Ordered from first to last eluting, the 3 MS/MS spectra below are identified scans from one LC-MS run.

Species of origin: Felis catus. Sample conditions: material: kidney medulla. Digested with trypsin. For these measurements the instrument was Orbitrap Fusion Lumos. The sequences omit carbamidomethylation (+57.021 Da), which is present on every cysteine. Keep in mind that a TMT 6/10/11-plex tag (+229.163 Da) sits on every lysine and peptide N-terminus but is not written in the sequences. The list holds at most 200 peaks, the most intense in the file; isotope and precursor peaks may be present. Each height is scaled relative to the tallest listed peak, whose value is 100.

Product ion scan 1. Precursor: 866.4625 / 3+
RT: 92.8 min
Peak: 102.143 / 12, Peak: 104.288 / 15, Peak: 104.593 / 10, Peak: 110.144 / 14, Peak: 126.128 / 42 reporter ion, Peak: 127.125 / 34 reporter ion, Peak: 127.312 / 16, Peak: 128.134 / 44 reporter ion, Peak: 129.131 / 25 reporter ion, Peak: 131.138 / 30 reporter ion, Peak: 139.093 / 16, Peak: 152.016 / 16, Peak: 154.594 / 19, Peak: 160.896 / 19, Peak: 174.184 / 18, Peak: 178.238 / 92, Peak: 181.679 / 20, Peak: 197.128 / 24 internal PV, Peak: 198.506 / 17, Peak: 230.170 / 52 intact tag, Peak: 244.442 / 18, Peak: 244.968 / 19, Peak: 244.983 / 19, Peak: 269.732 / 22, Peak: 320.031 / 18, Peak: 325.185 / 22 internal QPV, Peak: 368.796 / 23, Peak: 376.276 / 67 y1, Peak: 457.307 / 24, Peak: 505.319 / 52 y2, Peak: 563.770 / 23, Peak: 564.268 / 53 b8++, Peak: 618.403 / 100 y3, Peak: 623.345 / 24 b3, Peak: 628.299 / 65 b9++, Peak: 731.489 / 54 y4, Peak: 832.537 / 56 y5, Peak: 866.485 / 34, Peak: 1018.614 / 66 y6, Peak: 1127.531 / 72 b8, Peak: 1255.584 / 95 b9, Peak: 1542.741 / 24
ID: HQQSTNSDQPVQWTLLEK [almost certain, 99%]
Species: Felis catus

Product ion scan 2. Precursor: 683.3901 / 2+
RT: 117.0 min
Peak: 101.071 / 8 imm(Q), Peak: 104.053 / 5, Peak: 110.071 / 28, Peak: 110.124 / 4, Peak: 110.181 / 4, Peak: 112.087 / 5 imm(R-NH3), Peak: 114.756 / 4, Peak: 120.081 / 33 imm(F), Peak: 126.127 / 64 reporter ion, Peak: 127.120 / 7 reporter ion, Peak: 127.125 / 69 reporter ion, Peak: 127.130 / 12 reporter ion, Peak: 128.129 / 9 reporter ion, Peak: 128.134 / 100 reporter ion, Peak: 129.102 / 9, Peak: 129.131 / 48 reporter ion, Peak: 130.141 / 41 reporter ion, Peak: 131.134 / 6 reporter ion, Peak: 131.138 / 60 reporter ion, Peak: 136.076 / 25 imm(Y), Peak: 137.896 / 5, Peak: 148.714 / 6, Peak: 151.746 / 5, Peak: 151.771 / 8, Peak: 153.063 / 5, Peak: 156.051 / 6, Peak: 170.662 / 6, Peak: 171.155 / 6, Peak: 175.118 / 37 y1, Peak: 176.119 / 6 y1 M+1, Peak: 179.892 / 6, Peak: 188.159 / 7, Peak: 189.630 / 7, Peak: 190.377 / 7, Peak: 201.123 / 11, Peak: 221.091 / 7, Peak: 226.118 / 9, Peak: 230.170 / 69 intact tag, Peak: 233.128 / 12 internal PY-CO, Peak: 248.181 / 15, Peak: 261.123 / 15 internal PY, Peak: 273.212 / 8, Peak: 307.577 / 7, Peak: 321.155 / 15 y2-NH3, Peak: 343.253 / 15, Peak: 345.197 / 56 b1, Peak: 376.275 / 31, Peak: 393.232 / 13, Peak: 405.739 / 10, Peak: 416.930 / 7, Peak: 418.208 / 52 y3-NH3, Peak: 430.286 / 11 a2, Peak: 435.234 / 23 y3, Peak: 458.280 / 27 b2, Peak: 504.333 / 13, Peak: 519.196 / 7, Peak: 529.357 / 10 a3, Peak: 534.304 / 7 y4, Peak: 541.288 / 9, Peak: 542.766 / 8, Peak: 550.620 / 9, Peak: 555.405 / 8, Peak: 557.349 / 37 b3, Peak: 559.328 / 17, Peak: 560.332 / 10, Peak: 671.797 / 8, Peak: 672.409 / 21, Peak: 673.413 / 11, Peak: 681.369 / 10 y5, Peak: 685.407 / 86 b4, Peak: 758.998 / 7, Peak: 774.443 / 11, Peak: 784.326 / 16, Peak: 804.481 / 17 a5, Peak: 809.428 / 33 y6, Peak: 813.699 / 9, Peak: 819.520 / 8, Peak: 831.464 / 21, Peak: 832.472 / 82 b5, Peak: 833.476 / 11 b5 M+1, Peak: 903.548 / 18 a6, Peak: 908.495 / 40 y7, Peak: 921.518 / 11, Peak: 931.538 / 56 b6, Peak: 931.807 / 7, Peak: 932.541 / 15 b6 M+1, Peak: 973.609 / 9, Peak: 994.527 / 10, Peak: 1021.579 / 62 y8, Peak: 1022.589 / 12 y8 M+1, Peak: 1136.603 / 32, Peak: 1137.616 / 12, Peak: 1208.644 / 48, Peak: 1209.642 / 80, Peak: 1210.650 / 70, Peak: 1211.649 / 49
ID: DIVQFVPYR [almost certain, 99%]
Species: Felis catus

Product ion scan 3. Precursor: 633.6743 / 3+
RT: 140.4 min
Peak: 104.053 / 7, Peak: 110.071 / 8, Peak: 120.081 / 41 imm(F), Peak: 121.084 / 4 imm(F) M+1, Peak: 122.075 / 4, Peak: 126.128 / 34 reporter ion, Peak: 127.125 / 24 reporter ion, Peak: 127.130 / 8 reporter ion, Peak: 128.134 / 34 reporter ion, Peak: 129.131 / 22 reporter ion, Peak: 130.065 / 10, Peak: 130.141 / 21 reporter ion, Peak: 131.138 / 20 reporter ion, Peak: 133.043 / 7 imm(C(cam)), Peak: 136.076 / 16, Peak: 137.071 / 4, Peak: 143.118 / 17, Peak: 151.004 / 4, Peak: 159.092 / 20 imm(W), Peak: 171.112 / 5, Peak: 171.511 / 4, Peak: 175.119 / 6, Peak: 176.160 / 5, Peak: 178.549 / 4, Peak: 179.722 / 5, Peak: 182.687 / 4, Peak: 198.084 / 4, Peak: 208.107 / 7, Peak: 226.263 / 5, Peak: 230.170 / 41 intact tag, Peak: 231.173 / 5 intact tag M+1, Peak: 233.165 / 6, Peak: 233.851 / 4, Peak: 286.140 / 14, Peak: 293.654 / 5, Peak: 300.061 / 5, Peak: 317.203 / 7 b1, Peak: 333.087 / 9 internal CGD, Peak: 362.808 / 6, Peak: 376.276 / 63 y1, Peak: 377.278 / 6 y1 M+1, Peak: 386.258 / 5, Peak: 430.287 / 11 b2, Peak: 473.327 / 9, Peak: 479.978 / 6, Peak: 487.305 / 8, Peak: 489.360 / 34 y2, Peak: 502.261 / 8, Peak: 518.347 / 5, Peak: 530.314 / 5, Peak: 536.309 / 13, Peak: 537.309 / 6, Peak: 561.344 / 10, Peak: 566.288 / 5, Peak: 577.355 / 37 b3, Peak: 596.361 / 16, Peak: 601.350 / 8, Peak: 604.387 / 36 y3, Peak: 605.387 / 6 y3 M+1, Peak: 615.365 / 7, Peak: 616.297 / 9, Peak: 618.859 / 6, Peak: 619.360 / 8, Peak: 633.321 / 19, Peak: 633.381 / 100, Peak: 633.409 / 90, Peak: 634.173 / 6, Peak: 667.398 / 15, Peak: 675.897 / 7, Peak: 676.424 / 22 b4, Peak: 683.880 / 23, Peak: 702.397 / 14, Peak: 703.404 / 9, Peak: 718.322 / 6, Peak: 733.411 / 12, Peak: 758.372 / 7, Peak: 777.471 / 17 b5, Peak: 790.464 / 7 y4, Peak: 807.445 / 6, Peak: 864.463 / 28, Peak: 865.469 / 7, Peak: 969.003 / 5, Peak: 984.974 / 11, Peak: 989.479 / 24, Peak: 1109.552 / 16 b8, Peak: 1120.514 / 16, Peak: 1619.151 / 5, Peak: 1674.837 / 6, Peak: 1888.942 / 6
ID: SIFVTCGDWDLK [almost certain, 99%]
Species: Felis catus
Probable second peptide in the scan: IWDSEEMLAGYK, charge 3, m/z 634.00; its peaks: 596.36 -> y3; 667.40 -> y4; 989.48 -> b6; 1120.51 -> b7